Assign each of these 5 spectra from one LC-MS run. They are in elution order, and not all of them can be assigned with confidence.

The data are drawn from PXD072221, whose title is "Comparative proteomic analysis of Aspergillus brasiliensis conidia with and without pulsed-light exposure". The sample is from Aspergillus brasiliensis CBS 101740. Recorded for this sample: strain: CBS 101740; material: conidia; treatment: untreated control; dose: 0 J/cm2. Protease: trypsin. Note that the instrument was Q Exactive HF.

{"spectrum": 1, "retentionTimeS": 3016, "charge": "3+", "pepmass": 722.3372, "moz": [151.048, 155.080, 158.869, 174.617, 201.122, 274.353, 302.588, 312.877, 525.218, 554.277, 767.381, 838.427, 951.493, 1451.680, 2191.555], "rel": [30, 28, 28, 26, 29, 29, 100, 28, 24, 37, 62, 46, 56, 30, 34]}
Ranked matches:
  QAFDGLYAC[+57.0215]GELAGGVHGANR at M+2 (outside chance)
  Q[+0.9840]AFDGLYAC[+57.0215]GELAGGVHGANR at M+1 (outside chance)
Deamidation and a 13C precursor both add about 1 Da.
Matched peaks, taking the likeliest candidate: 767.381 [y8] | 951.493 [y10] | 838.427 [y9] | 554.277 [y5]

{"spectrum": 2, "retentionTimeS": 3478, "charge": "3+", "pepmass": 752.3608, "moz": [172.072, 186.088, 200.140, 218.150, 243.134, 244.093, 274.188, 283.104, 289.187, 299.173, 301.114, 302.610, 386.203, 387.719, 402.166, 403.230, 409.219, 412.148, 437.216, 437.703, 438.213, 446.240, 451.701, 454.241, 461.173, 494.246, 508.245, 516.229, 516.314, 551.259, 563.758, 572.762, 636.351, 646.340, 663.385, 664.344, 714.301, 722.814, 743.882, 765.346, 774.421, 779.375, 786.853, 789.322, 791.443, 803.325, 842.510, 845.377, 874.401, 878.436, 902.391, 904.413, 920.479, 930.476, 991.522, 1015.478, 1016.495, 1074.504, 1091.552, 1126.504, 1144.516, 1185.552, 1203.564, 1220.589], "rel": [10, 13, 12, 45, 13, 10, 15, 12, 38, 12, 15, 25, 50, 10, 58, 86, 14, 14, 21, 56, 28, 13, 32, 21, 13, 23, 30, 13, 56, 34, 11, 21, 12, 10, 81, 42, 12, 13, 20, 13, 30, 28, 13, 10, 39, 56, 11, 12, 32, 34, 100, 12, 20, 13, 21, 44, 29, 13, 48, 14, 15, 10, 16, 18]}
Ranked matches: no peptide assigned

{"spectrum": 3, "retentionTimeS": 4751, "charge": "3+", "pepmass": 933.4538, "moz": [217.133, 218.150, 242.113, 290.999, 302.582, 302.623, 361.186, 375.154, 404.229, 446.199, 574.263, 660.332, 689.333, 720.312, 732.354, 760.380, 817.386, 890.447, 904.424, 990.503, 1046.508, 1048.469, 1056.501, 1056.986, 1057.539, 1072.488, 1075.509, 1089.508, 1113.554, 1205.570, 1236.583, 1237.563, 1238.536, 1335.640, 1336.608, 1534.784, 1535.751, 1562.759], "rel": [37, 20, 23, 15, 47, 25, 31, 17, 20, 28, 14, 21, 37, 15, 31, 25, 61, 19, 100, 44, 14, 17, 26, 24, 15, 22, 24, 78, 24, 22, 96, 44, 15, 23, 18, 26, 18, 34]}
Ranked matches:
  AGP[+15.9949]FGQLFRPDNFVFGQSGAGNNWAK (favoured)
Matched peaks: 904.424 [y9] | 1236.583 [y12] | 1089.508 [y11] | 817.386 [y8] | 990.503 [b9] | 689.333 [y6] | 1562.759 [b14] | 361.186 [int. NFV] | 732.354 [b13^2] | 446.199 [b5] | 1534.784 [a14] | 1056.501 [y19^2] | 760.380 [y7] | 1075.509 [b21-NH3^2] | 242.113 [b3] | 1335.640 [y13] | 1072.488 [y11-NH3] | 1205.570 [y22^2] | 218.150 [y2] | 404.229 [y3] | 574.263 [b6] | 1046.508 [b20-H2O^2]

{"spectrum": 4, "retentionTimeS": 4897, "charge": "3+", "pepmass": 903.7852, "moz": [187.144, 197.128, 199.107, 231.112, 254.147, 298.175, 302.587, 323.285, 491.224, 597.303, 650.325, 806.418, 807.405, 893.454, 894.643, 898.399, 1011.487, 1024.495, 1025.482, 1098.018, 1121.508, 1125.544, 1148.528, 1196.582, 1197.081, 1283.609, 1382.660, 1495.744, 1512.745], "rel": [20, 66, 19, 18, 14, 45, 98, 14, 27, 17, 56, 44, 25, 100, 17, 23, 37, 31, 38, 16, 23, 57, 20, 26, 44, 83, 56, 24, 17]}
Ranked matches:
  LSNPSYGDLNHLVSAVM[+15.9949]SGVTTC[+57.0215]LR at M+2 (outside chance)
  LSNPSYGDLNH[+15.9949]LVSAVMSGVTTC[+57.0215]LR at M+2 (outside chance)
  LSNP[+15.9949]SYGDLNHLVSAVMSGVTTC[+57.0215]LR at M+2 (outside chance)
The site of the modification is ambiguous.
Matched peaks, taking the likeliest candidate: 893.454 [y8] | 650.325 [y5] | 1197.081 [y22^2] | 806.418 [y7]

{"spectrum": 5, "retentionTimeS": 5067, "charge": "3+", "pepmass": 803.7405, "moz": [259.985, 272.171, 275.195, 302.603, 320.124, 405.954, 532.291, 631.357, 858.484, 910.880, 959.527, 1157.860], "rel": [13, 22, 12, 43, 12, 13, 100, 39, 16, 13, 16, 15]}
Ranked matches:
  FDGALNVDLTEFQTNLVP[+15.9949]FPR (outside chance)
  FDGALNVDLTEFQTNLVPFP[+15.9949]R (outside chance)
The site of the modification is ambiguous.
Matched peaks, taking the likeliest candidate: 532.291 [y4] | 631.357 [y5] | 272.171 [y2] | 858.484 [y7] | 959.527 [y8] | 320.124 [b3]